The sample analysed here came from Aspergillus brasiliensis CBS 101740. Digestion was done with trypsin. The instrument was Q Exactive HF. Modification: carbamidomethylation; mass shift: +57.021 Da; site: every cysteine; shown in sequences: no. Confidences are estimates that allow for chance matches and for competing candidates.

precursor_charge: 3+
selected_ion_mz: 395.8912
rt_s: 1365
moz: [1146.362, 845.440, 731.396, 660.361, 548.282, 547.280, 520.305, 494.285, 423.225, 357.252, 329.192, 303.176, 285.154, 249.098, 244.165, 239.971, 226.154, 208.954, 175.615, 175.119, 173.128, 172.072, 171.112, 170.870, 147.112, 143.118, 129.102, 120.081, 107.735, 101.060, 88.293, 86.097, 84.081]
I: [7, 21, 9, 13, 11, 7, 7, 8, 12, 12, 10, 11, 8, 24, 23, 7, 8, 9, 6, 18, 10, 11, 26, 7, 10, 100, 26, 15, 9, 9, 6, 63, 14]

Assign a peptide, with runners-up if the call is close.
GIAVNALDREK
Match probability: 0.99

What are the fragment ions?
147.112: y1; 547.280: y4; 660.361: y5; 731.396: y6; 845.440: y7; 423.225: y7++; 171.112: b2; 129.102: y1-H2O; 143.118: a2; 285.154: internal-AVN; 84.081: imm K-NH3; 86.097: imm L/I

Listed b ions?
b2.

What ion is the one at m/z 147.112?
m/z 147.112 is identified as y1, representing the last residue (K), charge 1+.